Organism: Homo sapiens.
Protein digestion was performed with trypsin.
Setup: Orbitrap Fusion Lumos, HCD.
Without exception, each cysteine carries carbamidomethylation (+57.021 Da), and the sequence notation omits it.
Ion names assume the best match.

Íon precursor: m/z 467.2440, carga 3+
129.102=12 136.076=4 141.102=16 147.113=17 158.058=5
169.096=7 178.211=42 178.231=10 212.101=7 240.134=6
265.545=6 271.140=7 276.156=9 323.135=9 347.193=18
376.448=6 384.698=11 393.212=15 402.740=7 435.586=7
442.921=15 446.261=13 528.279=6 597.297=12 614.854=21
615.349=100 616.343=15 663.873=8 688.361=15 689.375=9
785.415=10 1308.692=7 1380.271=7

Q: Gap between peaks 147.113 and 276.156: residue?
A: The gap amounts to 129.043; the matching residue is glutamate (E) at residue mass 129.043.

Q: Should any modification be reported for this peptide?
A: Yes, this peptide has a diglycine remnant of ubiquitin on K2.

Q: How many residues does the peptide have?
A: It contains 12 residues.

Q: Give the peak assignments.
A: y1 at 147.11 | y2 at 276.16 | y3 at 347.19 | y4 at 446.26 | y6 at 688.36 | y7 at 785.42 | y7²⁺ at 393.21 | b4 at 528.28 | y1-H2O at 129.10 | y7-NH3²⁺ at 384.70 | b5-H2O at 597.30

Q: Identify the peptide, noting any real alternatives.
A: VK(+114.04)DASPNQVAEK
Estimated confidence: almost certain

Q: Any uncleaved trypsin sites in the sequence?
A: No missed cleavages.